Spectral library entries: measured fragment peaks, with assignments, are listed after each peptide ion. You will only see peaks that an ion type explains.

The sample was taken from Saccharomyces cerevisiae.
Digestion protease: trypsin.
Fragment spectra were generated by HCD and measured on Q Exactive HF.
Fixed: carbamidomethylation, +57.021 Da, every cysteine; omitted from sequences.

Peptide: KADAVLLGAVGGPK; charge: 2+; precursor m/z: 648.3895
101.108	11	a1
129.103	100	y1-H2O
130.087	9	y1-NH3
143.118	8	int. AV-CO
147.113	15	y1
171.113	8	int. AV
182.129	7	b2-H2O
183.113	8	b2-NH3
200.140	9	b2
226.155	12	y2-H2O
244.166	28	y2
258.110	8	int. ADA
286.141	12	int. DAV
297.156	9	b3-H2O
301.188	24	y3
315.167	11	b3
358.209	56	y4
399.226	8	int. DAVL
457.278	35	y5
485.272	7	b5
528.315	9	y6
585.337	36	y7
698.421	26	y8
811.505	31	y9
910.577	9	y10
1096.644	8	y12
Conf.: 99%

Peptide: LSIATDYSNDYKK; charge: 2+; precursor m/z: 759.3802
129.103	100	y1-H2O
130.087	19	y1-NH3
136.076	35	immonium Y
147.113	32	y1
173.129	47	a2
183.113	15	b2-H2O
201.124	55	b2
275.208	16	y2
296.198	24	b3-H2O
317.110	12	int. SND
438.272	16	y3
480.174	11	int. DYSN
754.379	12	y6
917.441	15	y7
1032.468	12	y8
1133.510	18	y9
1204.548	16	y10
Conf.: 99%

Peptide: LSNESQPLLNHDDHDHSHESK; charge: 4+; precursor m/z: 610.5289
173.129	100	a2
201.124	53	b2
234.146	56	y2
331.126	52	int. SNE
345.180	40	y3-H2O
363.189	35	y3
587.278	50	y5
724.336	87	y6
785.841	39	y13^2
882.399	39	y15-NH3^2
890.907	64	y15^2
976.435	55	y8
1091.442	34	y9
1206.470	37	y10
Conf.: 99%

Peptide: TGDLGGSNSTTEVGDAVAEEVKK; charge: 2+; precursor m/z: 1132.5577
159.077	20	b2
201.088	17	int. AE
202.082	13	int. SN
228.171	16	int. VK
257.199	11	y2-H2O
274.104	100	b3
275.209	35	y2
330.129	23	int. AEE
343.163	13	int. GDLG
374.278	21	y3
426.200	11	b5-H2O
429.199	18	int. VAEE
483.221	12	b6-H2O
503.319	27	y4
632.364	22	y5
703.404	47	y6
802.476	18	y7
873.509	41	y8
1045.556	73	y10
1144.625	34	y11
1273.666	23	y12
1374.713	25	y13
1475.760	20	y14
1562.794	17	y15
1877.901	10	y19
Conf.: 99%

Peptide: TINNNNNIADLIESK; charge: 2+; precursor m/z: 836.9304
129.102	40	y1-H2O
130.086	30	y1-NH3
147.113	26	y1
187.144	100	a2
215.139	19	b2
229.093	15	int. NN
234.146	45	y2
342.177	13	int. INN
345.178	37	y3-H2O
363.188	28	y3
476.273	24	y4
589.352	19	y5
704.382	23	y6
775.419	40	y7
888.505	11	y8
1002.546	13	y9
1116.584	13	y10
Conf.: 99%